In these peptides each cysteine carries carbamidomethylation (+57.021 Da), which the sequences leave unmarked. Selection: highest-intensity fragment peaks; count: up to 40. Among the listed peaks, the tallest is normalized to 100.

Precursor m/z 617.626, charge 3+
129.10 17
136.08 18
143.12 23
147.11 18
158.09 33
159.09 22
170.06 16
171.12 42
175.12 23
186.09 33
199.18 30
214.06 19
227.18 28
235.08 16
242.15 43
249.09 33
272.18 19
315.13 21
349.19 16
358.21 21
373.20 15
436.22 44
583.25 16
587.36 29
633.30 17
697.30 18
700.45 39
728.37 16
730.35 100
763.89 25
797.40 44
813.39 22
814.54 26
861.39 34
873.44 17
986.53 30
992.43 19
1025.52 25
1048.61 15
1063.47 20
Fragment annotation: [(158.09, "y1-17"), (159.09, "W immonium"), (175.12, "y1"), (272.18, "a2"), (349.19, "y3"), (436.22, "y4"), (583.25, "y5"), (633.30, "y6-64"), (697.30, "y6"), (797.40, "b6"), (1025.52, "b8")]
Shortlist:
1. WIRPEDLDENM(ox)SSSR (high)
PTMs: oxidation on M11 | Molecular formula: C76H119N23O29S | Monoisotopic mass: 1849.8265 Da | Explained intensity: 26% | Bonds covered: 7 of 14 | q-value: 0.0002 | From protein: Peptide chain release factor 3 (prfC, A0AAW9K0V8) | Organism: Carnobacterium maltaromaticum

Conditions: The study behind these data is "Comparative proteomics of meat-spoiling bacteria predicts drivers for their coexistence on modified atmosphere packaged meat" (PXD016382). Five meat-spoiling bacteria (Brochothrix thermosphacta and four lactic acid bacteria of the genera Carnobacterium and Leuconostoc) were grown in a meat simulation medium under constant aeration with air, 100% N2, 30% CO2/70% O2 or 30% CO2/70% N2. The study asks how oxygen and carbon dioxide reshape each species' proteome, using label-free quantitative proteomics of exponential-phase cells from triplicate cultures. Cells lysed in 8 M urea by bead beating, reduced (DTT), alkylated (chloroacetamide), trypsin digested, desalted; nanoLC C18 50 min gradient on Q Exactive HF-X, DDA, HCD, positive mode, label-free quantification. Sample details: material: bacterial cells; medium: meat simulation medium; time: exponential growth phase. enzyme=trypsin. Spectra were acquired by HCD fragmentation; the instrument was Q Exactive HF-X.